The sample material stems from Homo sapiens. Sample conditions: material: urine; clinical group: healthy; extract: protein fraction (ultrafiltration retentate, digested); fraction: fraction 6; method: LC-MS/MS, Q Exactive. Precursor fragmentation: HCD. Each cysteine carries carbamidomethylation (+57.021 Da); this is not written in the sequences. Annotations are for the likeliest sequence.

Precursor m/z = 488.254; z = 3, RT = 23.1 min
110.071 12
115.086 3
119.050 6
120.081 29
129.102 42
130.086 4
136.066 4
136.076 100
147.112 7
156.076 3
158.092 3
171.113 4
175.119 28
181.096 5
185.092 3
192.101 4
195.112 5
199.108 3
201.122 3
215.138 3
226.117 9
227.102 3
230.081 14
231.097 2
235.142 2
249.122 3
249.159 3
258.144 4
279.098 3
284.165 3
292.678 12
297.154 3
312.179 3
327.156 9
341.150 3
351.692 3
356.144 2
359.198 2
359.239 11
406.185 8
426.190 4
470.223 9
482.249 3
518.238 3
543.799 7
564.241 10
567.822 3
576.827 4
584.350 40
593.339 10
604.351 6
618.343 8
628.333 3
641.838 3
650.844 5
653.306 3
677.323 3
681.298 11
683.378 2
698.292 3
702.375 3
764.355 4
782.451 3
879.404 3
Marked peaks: 136.076 = imm Y | 158.092 = y(1)-NH3+ | 171.113 = PT-CO internal | 175.119 = y(1)+ | 181.096 = PT-H2O internal | 199.108 = PT internal | 226.117 = PQ internal | 284.165 = y(5)-NH3++ | 292.678 = y(5)++ | 297.154 = PQA internal | 341.150 = b(5)++ | 359.239 = y(3)+ | 482.249 = precursor-H2O+++ | 518.238 = b(4)-CH4SO+ | 567.822 = y(10)-H2O++ | 576.827 = y(10)++ | 584.350 = y(5)+ | 641.838 = y(11)-NH3++ | 653.306 = a(5)+ | 681.298 = b(5)+ | 782.451 = y(7)+ | 879.404 = b(7)+
ID: YM[+15.9949]DRVPTPQAIR [90%]
PTMs: oxidation on M2; Formula: C63H103N19O19S; Theoretical neutral mass: 1461.7398 Da; Explained intensity: 49%; Protein: Peptidoglycan recognition protein 1 (PGLYRP1, O75594); Species: Homo sapiens